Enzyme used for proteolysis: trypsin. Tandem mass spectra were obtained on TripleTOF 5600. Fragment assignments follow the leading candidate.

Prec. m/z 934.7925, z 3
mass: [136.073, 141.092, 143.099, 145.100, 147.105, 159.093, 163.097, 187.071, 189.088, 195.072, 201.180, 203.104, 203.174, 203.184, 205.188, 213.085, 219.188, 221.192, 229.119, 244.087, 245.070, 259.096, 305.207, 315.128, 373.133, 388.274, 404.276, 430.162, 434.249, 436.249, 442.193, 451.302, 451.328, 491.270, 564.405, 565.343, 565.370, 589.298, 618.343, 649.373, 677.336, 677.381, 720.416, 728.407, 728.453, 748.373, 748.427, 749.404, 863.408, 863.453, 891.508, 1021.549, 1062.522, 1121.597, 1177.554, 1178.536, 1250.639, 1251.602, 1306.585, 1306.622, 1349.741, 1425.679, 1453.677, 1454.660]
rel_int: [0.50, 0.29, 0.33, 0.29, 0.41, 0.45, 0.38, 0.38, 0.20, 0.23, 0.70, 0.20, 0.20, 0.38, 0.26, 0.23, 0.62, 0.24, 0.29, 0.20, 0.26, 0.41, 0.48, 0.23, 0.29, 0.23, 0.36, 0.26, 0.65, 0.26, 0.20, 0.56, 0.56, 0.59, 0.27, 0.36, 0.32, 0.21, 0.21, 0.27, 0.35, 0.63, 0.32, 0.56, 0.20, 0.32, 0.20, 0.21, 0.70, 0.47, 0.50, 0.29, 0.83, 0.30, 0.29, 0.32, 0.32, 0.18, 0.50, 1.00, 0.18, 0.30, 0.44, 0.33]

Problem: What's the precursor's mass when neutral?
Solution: The expression (m/z − 1.00728) × 3 evaluates to 2801.356 Da.

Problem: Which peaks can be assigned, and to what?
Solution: 451.328: y1 +K[iTRAQ8plex]; 565.370: y2 +N; 891.508: y4 +YY; 1121.597: y6 +TE; 1250.639: y7 +E; 434.249: b1 +[iTRAQ8plex]-E; 491.270: b2 +G; 863.408: b5 +WAD; 1062.522: b7 +AQ; 1177.554: b8 +D; 1306.585: b9 +E; 1453.677: b10 +F; 649.373: a3; 1425.679: a10; 430.162: DAQD internal; 159.093: immonium W

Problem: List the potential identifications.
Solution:
- [iTRAQ8plex]-EGWADAQDEFVETEYYNK[iTRAQ8plex]: 0.99

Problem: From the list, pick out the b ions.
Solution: b1, b2, b5, b7, b8, b9 and b10.

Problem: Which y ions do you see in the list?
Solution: y1, y2, y4, y6 and y7.

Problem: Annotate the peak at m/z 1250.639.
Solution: m/z 1250.639, ion y7, the last 7 residues (ETEYYNK), charge 1+.

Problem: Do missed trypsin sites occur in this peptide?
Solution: Zero.